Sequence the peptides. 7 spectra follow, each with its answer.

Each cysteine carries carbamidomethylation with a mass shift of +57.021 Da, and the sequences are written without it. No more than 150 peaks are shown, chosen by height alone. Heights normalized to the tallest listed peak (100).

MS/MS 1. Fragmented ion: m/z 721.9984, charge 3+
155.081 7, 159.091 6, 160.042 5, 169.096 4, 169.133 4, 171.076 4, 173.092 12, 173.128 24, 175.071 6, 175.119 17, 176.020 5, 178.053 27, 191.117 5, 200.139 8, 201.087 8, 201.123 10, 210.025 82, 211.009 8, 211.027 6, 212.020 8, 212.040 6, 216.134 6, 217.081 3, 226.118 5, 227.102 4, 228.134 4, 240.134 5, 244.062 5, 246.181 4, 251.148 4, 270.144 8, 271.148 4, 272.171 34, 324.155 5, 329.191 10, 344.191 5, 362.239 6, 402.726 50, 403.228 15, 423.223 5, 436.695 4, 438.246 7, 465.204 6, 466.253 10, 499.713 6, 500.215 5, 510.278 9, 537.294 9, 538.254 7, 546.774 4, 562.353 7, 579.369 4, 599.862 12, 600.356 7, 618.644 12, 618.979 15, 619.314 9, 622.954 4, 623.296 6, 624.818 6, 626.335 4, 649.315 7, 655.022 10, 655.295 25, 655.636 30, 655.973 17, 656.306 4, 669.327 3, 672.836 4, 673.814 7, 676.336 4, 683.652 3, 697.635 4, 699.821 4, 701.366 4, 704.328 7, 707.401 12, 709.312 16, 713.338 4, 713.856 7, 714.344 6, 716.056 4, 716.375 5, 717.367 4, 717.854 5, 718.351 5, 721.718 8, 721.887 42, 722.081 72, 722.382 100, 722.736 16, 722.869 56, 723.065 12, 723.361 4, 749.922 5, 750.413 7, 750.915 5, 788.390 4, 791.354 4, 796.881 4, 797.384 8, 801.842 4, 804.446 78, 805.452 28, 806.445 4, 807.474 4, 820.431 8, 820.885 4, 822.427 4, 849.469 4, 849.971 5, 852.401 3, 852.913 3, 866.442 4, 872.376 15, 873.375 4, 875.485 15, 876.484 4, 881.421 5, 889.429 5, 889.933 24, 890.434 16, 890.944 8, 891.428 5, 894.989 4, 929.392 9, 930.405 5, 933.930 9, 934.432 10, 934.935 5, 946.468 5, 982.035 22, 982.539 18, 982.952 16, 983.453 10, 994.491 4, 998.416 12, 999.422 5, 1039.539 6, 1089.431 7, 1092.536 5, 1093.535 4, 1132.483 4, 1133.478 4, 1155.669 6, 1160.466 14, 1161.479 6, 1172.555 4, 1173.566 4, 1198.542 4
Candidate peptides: {"AEPPEVDGGGYGCAPGLAHGPR": "high, 99%"}
Modified residues: only the fixed ones
Precursor mass error: -3.2 ppm
Cleavages seen: 12 of 21
Fragment assignments:
a2	173.092
y1	175.119
b2	201.087
APG internal	226.118
a3	270.144
y2	272.171
EPP internal	324.155
y3	329.191
y8^2+	402.726
y8^2+ isotope	403.228
PPEV internal	423.223
y9^2+	438.246
y4	466.253
y5	537.294
y11-NH3^2+	538.254
y11^2+	546.774
y19^3+	622.954
y19^3+ isotope	623.296
y7	707.401
y8	804.446
y8 isotope	805.452
y8 2nd isotope	806.445
y17^2+	820.885
y9	875.485
y9 isotope	876.484
y19^2+	933.930
y19^2+ isotope	934.432
y19^2+ 2nd isotope	934.935
y11	1092.536
y11 isotope	1093.535

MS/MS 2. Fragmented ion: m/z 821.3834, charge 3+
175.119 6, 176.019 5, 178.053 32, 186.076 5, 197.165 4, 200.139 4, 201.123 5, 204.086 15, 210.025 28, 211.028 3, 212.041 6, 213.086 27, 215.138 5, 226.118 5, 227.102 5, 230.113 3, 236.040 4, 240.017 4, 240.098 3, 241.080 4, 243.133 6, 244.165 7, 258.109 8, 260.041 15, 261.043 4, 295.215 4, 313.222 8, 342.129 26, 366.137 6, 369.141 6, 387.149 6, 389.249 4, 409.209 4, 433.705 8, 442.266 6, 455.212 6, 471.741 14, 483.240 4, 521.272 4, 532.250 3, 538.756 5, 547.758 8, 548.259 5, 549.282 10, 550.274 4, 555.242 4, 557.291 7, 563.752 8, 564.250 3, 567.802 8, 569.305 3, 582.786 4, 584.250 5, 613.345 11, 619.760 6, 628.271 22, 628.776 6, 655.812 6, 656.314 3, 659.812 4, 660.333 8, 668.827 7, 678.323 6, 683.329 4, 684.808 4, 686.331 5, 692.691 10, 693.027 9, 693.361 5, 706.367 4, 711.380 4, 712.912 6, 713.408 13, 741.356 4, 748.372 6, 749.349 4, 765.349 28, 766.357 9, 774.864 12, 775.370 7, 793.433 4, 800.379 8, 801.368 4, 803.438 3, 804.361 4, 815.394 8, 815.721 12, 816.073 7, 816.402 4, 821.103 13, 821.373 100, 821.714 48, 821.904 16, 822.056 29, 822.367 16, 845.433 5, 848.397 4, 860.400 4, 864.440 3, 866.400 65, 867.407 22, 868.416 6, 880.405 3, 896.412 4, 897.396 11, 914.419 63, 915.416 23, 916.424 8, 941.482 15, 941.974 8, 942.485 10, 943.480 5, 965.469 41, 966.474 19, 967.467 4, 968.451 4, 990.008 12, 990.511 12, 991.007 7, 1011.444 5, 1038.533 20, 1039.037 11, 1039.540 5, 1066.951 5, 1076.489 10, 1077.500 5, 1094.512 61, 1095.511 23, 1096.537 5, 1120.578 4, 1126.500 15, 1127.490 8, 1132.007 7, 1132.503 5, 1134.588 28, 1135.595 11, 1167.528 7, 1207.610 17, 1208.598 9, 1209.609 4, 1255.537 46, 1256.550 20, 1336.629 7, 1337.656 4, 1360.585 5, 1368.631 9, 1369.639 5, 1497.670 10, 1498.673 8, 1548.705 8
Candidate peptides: {"KAIEDEGGNPDEIEVTSECNKK": "high, 99%"}
Modified residues: only the fixed ones
Precursor mass error: +0.2 ppm
Cleavages seen: 18 of 21
Fragment assignments:
b2	200.139
VT internal	201.123
PD internal	213.086
IE-CO internal	215.138
IE internal	243.133
b3-H2O	295.215
b3	313.222
PDE internal	342.129
y3	389.249
y7^2+	433.705
b4	442.266
PDEI internal	455.212
y8^2+	483.240
y4-NH3	532.250
y9-H2O^2+	538.756
y9^2+	547.758
y9^2+ isotope	548.259
y4	549.282
b11-NH3^2+	555.242
b5	557.291
b11^2+	563.752
b11^2+ isotope	564.250
PDEIE internal	584.250
b12-NH3^2+	619.760
b12^2+	628.271
b12^2+ isotope	628.776
y11-H2O^2+	659.812
y11^2+	668.827
y5	678.323
PDEIEV internal	683.329
b13^2+	684.808
b6	686.331
b14^2+	749.349
y6	765.349
y6 isotope	766.357
y13^2+	774.864
y13^2+ isotope	775.370
b8	800.379
precursor-H2O^3+	815.394
precursor-H2O^3+ isotope	815.721
precursor^3+	821.373
precursor^3+ isotope	821.714
precursor^3+ 2nd isotope	822.056
y7-H2O	848.397
y15^2+	860.400
y7	866.400
y7 isotope	867.407
y7 2nd isotope	868.416
y16-NH3^2+	880.405
b9-H2O	896.412
b9-NH3	897.396
b9	914.419
b9 isotope	915.416
b9 2nd isotope	916.424
y8	965.469
y8 isotope	966.474
y8 2nd isotope	967.467
y19-NH3^2+	1066.951
y9-H2O	1076.489
y9-H2O isotope	1077.500
y9	1094.512
y9 isotope	1095.511
b11	1126.500
b11 isotope	1127.490
y20^2+	1132.007
y20^2+ isotope	1132.503
y21^2+	1167.528
y10	1207.610
y10 isotope	1208.598
y10 2nd isotope	1209.609
b12	1255.537
b12 isotope	1256.550
y11	1336.629
b13	1368.631
b13 isotope	1369.639
b14	1497.670
b14 isotope	1498.673
y13	1548.705

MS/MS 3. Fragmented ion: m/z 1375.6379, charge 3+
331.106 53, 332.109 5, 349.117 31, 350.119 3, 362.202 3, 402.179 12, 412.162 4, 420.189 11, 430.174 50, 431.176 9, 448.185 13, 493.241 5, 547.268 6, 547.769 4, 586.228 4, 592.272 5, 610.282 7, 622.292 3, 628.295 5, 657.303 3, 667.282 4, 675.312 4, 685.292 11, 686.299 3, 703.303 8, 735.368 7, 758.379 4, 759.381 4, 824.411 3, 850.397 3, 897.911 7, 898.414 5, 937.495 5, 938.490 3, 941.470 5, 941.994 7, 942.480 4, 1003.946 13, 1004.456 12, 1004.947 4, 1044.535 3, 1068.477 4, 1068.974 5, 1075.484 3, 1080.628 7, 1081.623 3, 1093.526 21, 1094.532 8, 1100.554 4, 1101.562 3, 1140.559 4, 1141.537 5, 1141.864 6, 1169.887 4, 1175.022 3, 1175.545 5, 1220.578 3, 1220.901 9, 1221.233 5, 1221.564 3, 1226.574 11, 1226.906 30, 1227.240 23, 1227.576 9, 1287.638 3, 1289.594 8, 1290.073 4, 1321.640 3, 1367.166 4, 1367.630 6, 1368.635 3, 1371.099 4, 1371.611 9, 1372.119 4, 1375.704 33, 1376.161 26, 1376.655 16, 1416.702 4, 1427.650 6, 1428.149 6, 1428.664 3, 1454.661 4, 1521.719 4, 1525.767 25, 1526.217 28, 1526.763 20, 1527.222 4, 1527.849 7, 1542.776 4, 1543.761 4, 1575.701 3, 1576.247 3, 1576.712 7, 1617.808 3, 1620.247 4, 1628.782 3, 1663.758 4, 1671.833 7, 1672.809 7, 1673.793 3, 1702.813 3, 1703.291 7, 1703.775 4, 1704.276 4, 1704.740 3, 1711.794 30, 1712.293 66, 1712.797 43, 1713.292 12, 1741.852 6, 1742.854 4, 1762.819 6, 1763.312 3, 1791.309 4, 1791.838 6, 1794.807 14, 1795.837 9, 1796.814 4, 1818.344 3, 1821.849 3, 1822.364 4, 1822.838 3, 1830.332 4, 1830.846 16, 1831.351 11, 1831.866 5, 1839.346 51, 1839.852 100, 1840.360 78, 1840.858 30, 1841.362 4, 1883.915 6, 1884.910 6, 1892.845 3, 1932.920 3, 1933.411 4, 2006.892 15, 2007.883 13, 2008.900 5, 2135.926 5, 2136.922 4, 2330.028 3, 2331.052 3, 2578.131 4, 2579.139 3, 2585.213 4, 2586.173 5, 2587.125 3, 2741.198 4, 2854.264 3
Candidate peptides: {"TCSVPGTPSSTPVLYTQNVEPDSGEAELDSRDLEMSQK": "high, 99%"}
Modified residues: only the fixed ones
Precursor mass error: +2.0 ppm
Cleavages seen: 20 of 37
Fragment assignments:
b3-H2O	331.106
b3-H2O isotope	332.109
b3	349.117
b3 isotope	350.119
y3	362.202
a4	420.189
b4-H2O	430.174
b4-H2O isotope	431.176
b4	448.185
y4	493.241
y9^2+	547.268
y9^2+ isotope	547.769
y5	622.292
a7	675.312
b7-H2O	685.292
b7-H2O isotope	686.299
b7	703.303
y6	735.368
y7	850.397
y16^2+	897.911
y16^2+ isotope	898.414
y18^2+	1003.946
y18^2+ isotope	1004.456
y18^2+ 2nd isotope	1004.947
y19^2+	1068.477
y19^2+ isotope	1068.974
b11	1075.484
y9	1093.526
y9 isotope	1094.532
y21^2+	1175.022
y23^2+	1289.594
y11	1321.640
y24^2+	1371.099
y24^2+ isotope	1371.611
y24^2+ 2nd isotope	1372.119
y25^2+	1427.650
y25^2+ isotope	1428.149
y25^2+ 2nd isotope	1428.664
y13	1521.719
y28^2+	1576.247
y31-H2O^2+	1702.813
y31-NH3^2+	1703.291
y31-NH3^2+ isotope	1703.775
y31-NH3^2+ 2nd isotope	1704.276
y31^2+	1711.794
y31^2+ isotope	1712.293
y31^2+ 2nd isotope	1712.797
y31^2+ 3rd isotope	1713.292
y16	1794.807
y16 isotope	1795.837
y16 2nd isotope	1796.814
y34-H2O^2+	1830.332
y34-NH3^2+	1830.846
y34-NH3^2+ isotope	1831.351
y34-NH3^2+ 2nd isotope	1831.866
y34^2+	1839.346
y34^2+ isotope	1839.852
y34^2+ 2nd isotope	1840.360
y34^2+ 3rd isotope	1840.858
y18	2006.892
y18 isotope	2007.883
y18 2nd isotope	2008.900
y19	2135.926
y19 isotope	2136.922
y23	2578.131
y23 isotope	2579.139
b25-H2O	2586.173
b25-NH3	2587.125
y24	2741.198
y25	2854.264

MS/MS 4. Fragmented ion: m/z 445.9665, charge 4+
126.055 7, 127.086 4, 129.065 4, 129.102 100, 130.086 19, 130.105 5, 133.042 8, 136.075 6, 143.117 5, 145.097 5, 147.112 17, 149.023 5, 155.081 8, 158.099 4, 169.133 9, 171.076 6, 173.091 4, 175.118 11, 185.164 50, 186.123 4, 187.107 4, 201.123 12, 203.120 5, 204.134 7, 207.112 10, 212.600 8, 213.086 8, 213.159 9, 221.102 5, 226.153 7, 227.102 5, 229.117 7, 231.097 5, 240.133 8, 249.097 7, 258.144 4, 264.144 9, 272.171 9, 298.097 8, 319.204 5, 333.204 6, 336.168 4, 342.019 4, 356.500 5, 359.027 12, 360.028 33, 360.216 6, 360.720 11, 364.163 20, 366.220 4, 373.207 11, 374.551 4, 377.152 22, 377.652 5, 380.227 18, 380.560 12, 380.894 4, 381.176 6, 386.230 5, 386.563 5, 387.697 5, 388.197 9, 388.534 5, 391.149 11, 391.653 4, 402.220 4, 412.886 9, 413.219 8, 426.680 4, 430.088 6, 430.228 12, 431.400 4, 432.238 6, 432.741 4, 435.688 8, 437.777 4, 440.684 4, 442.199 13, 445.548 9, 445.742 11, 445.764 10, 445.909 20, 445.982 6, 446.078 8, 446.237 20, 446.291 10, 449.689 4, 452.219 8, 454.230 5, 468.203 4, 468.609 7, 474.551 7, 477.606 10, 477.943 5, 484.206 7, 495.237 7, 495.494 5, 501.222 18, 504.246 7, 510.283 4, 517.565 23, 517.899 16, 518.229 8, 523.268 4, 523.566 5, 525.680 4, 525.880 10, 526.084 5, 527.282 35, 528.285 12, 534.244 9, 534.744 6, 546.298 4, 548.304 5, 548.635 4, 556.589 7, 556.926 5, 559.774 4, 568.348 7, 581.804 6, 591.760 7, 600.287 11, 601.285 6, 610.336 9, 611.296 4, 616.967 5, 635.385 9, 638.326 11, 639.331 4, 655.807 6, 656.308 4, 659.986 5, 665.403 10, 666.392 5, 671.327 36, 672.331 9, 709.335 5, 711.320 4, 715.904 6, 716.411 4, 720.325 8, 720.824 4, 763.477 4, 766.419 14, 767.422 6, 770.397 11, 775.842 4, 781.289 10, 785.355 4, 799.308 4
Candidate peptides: {"LVEEKDCHVAVHCGK": "high, 99%"}
Modified residues: only the fixed ones
Precursor mass error: -1.5 ppm
Cleavages seen: 14 of 14
Fragment assignments:
y1-H2O	129.102
y1-NH3	130.086
y1-H2O isotope	130.105
immonium C(cam)	133.042
y1	147.112
a2	185.164
y2-H2O	186.123
y2-NH3	187.107
y2	204.134
b2	213.159
y6^2+	336.168
y9^3+	356.500
y3	364.163
y8^2+	454.230
CHVA internal	468.203
y4	501.222
y13^3+	523.566
y9^2+	534.244
y9^2+ isotope	534.744
y14^3+	556.589
y14^3+ isotope	556.926
y10^2+	591.760
y5	600.287
y5 isotope	601.285
y11^2+	655.807
y11^2+ isotope	656.308
y6	671.327
y6 isotope	672.331
y12-H2O^2+	711.320
y12^2+	720.325
y12^2+ isotope	720.824
y7	770.397
y13-H2O^2+	775.842

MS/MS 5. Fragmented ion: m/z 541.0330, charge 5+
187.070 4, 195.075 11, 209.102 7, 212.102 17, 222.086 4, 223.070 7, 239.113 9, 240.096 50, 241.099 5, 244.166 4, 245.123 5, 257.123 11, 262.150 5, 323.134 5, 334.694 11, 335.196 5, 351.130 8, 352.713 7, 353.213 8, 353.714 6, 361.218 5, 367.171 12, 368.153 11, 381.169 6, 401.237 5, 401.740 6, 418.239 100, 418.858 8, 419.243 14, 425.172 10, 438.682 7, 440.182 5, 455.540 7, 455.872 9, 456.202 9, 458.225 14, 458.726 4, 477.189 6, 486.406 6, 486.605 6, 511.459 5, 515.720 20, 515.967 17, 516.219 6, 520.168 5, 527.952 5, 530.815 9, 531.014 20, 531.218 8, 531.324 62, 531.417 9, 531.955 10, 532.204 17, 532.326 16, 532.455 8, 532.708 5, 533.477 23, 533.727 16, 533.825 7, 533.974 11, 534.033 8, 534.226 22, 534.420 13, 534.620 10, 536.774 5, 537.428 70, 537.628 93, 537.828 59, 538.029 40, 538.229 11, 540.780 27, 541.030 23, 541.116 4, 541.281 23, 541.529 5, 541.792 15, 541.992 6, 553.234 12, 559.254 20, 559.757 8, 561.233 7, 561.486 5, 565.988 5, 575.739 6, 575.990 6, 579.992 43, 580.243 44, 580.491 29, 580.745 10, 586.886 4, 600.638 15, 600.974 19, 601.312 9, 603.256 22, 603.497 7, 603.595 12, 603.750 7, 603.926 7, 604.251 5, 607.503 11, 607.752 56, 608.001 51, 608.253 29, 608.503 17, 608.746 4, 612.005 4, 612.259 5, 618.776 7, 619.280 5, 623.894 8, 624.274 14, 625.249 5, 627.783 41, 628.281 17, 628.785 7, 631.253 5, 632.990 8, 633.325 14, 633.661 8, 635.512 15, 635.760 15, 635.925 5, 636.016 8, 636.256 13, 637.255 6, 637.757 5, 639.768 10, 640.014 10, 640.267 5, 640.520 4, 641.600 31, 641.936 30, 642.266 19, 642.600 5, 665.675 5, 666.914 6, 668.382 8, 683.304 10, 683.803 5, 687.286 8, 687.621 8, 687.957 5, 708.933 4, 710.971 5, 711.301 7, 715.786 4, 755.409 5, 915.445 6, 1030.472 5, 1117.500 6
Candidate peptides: {"QQQGEAHDGACHQHSDCSHLGVSR": "high, 99%"}
Modified residues: only the fixed ones
Precursor mass error: +0.7 ppm
Cleavages seen: 15 of 23
Fragment assignments:
GE internal	187.070
AH internal	209.102
b2-H2O	239.113
b2-NH3	240.096
b2-NH3 isotope	241.099
y2-NH3	245.123
b2	257.123
y2	262.150
y6^2+	334.694
y6^2+ isotope	335.196
y3	361.218
b3-H2O	367.171
b3-NH3	368.153
b7-H2O^2+	381.169
y4	418.239
y11^3+	418.858
y4 isotope	419.243
b4-NH3	425.172
b8-H2O^2+	438.682
y8^2+	458.225
y8^2+ isotope	458.726
y5	531.324
precursor-H2O^5+	537.428
precursor-NH3^5+	537.628
precursor-NH3^5+ isotope	537.828
precursor-NH3^5+ 2nd isotope	538.029
precursor-NH3^5+ 3rd isotope	538.229
precursor^5+	541.030
b5-H2O	553.234
y10^2+	559.254
y10^2+ isotope	559.757
y16^3+	603.256
y16^3+ isotope	603.595
y16^3+ 2nd isotope	603.926
y16^3+ 3rd isotope	604.251
y11-H2O^2+	618.776
y11-H2O^2+ isotope	619.280
b6-H2O	624.274
b6-NH3	625.249
y11^2+	627.783
y11^2+ isotope	628.281
y11^2+ 2nd isotope	628.785
y17^3+	641.600
y17^3+ isotope	641.936
y17^3+ 2nd isotope	642.266
y17^3+ 3rd isotope	642.600
y6	668.382
y12-NH3^2+	683.304
y12-NH3^2+ isotope	683.803
y18^3+	687.286
y18^3+ isotope	687.621
y18^3+ 2nd isotope	687.957
y19^3+	710.971
y19^3+ isotope	711.301
y7	755.409
y8	915.445
y9	1030.472
y10	1117.500

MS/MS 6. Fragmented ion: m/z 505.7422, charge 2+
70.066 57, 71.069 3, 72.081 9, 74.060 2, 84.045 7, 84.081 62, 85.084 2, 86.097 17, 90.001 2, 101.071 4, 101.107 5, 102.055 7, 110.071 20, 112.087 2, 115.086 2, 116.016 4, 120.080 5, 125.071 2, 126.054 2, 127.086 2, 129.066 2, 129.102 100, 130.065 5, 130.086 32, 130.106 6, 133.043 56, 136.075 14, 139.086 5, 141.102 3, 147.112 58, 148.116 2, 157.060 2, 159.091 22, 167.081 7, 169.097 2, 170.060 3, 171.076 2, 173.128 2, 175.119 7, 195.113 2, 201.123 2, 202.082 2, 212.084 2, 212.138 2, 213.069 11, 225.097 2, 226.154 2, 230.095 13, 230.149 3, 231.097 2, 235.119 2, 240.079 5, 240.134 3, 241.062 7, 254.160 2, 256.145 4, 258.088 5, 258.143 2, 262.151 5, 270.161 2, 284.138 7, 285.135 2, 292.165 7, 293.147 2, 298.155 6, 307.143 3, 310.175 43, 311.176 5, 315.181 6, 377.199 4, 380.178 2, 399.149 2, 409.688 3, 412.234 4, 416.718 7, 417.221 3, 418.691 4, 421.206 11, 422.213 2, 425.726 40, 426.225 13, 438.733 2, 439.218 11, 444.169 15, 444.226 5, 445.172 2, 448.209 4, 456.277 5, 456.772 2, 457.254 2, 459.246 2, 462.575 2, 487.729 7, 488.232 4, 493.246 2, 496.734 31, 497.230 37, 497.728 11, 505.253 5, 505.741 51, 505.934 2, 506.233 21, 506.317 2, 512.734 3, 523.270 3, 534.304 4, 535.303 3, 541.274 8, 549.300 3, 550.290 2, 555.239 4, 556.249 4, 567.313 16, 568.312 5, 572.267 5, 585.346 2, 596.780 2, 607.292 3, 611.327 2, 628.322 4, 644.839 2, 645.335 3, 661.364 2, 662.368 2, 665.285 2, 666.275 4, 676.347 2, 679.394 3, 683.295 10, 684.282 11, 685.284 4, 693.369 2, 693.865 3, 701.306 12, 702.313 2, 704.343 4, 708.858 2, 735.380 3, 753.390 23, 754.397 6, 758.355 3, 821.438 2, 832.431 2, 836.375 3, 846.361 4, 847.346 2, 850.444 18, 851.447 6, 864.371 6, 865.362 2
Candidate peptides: {"CPWKEYK": "high, 99%"}
Modified residues: only the fixed ones
Precursor mass error: +0.7 ppm
Cleavages seen: 6 of 6
Fragment assignments:
immonium P	70.066
immonium P isotope	71.069
immonium E-H2O	84.045
immonium K-NH3	84.081
immonium K-NH3 isotope	85.084
immonium K	101.107
immonium E	102.055
y1-H2O	129.102
y1-NH3	130.086
y1-H2O isotope	130.106
a1	133.043
immonium Y	136.075
y1	147.112
y1 isotope	148.116
immonium W	159.091
a2	230.095
KE-CO internal	230.149
a2 isotope	231.097
b2-H2O	240.079
KE-H2O internal	240.134
PW-CO internal	256.145
b2	258.088
KE internal	258.143
PW internal	284.138
y2-H2O	292.165
y2-NH3	293.147
y2	310.175
y2 isotope	311.176
WK internal	315.181
y5^2+	377.199
PWK internal	412.234
y6-H2O^2+	416.718
y6-H2O^2+ isotope	417.221
y3-H2O	421.206
y3-H2O isotope	422.213
y6^2+	425.726
y6^2+ isotope	426.225
y3	439.218
b3	444.169
WKE internal	444.226
b3 isotope	445.172
precursor-H2O^2+	496.734
precursor-NH3^2+	497.230
precursor-NH3^2+ isotope	497.728
precursor^2+	505.741
PWKE internal	541.274
y4-H2O	549.300
y4-NH3	550.290
b4-NH3	555.239
y4	567.313
y4 isotope	568.312
b4	572.267
WKEY internal	607.292
b5-H2O	683.295
b5-NH3	684.282
b5-NH3 isotope	685.284
b5	701.306
b5 isotope	702.313
PWKEY internal	704.343
y5-H2O	735.380
y5	753.390
y5 isotope	754.397
y6-H2O	832.431
a6	836.375
b6-H2O	846.361
b6-NH3	847.346
y6	850.444
y6 isotope	851.447
b6	864.371
b6 isotope	865.362

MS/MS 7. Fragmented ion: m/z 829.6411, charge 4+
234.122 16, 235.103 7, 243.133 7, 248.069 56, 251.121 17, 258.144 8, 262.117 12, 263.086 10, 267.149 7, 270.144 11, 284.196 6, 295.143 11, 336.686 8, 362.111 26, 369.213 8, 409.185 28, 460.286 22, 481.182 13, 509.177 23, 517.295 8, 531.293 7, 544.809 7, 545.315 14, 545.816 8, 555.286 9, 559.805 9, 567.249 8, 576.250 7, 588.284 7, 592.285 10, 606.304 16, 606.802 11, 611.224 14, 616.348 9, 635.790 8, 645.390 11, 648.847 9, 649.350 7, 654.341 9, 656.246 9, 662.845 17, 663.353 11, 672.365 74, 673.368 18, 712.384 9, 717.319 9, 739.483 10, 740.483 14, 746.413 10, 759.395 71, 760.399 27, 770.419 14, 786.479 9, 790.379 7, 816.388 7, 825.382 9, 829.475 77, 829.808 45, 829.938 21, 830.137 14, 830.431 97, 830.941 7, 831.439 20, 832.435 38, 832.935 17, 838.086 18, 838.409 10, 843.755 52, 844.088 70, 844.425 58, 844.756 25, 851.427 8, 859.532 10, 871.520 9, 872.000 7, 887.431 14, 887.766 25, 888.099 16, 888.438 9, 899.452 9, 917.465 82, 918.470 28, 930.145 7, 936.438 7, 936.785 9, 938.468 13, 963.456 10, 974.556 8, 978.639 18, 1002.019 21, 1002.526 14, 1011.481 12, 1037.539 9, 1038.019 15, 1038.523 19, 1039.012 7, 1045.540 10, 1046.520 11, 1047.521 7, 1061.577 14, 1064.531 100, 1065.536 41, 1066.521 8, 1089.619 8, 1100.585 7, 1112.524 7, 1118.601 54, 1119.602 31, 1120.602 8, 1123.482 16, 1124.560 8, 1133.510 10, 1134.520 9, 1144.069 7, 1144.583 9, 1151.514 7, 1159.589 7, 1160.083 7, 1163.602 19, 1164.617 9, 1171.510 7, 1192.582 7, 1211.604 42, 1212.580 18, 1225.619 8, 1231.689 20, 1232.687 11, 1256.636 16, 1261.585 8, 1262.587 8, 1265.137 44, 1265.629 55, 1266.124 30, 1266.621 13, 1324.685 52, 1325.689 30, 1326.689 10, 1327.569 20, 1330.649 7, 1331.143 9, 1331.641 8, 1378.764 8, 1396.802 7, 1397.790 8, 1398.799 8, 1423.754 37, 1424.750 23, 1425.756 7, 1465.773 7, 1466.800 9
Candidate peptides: {"SCNFFMPNSGVHSQQESFLGSDTIKELQK": "high, 99%"}
Modified residues: only the fixed ones
Precursor mass error: +0.5 ppm
Cleavages seen: 16 of 28
Fragment assignments:
b2	248.069
y2-NH3	258.144
b3	362.111
NFF internal	409.185
a4	481.182
b4	509.177
y4	517.295
y9^2+	531.293
y10^2+	559.805
PNSGVH internal	592.285
y11^2+	616.348
y5	645.390
b5	656.246
precursor-NH3^4+	825.382
y23^3+	843.755
y23^3+ isotope	844.088
y23^3+ 2nd isotope	844.425
y23^3+ 3rd isotope	844.756
y7	859.532
y24^3+	887.431
y24^3+ isotope	887.766
y24^3+ 2nd isotope	888.099
y24^3+ 3rd isotope	888.438
y16-NH3^2+	917.465
y8	974.556
y18^2+	1038.019
y18^2+ isotope	1038.523
y18^2+ 2nd isotope	1039.012
y9	1061.577
y10-H2O	1100.585
y10	1118.601
y10 isotope	1119.602
y10 2nd isotope	1120.602
y21^2+	1159.589
y21^2+ isotope	1160.083
b21^2+	1171.510
y11	1231.689
y11 isotope	1232.687
y23-NH3^2+	1256.636
y23^2+	1265.137
y23^2+ isotope	1265.629
y23^2+ 2nd isotope	1266.124
y23^2+ 3rd isotope	1266.621
b24-NH3^2+	1327.569
y24^2+	1330.649
y24^2+ isotope	1331.143
y24^2+ 2nd isotope	1331.641
y12	1378.764
y13	1465.773
y13 isotope	1466.800

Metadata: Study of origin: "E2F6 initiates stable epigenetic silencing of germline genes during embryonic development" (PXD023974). The biological material was derived from Mus musculus. Instrument: Q Exactive Plus.